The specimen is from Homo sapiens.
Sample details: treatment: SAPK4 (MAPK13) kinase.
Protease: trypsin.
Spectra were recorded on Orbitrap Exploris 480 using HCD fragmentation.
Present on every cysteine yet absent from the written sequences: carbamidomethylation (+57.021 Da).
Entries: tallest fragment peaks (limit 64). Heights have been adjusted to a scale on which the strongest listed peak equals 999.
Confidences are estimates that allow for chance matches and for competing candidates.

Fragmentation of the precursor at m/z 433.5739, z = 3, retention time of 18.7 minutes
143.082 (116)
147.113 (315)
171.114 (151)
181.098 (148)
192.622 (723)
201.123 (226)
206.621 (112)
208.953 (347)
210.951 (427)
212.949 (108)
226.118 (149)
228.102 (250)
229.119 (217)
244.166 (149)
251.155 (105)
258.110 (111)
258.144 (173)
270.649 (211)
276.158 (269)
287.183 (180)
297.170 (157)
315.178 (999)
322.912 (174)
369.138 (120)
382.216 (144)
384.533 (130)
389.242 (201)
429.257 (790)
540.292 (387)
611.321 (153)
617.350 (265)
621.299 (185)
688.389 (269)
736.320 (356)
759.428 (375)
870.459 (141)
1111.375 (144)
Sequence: RASPQAADLLEK
How sure: very strong
Modified residues: none | Chemical formula: C55H95N17O19 | Theoretical neutral mass: 1297.6990 Da | Error: +0.7 ppm | Bond coverage: 8 of 11 | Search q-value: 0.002 | Taxon: Homo sapiens | Neutral mass: 1297.700 Da | Cleavage: one end was not made by the enzyme | Residues whose order the peaks leave open: R1-S3, D8-L9
Fragment ions: 143.082 is int AA, 147.113 is y1, 201.123 is int DL-28, 206.621 is b4^2+, 226.118 is int PQ, 229.119 is int DL, 258.110 is int AAD, 258.144 is y2-18, 270.649 is b5^2+, 276.158 is y2, 287.183 is a3, 297.170 is b3-18, 315.178 is b3, 389.242 is y3, 540.292 is b5, 611.321 is b6, 617.350 is y5, 688.389 is y6, 759.428 is y7, 870.459 is y8-17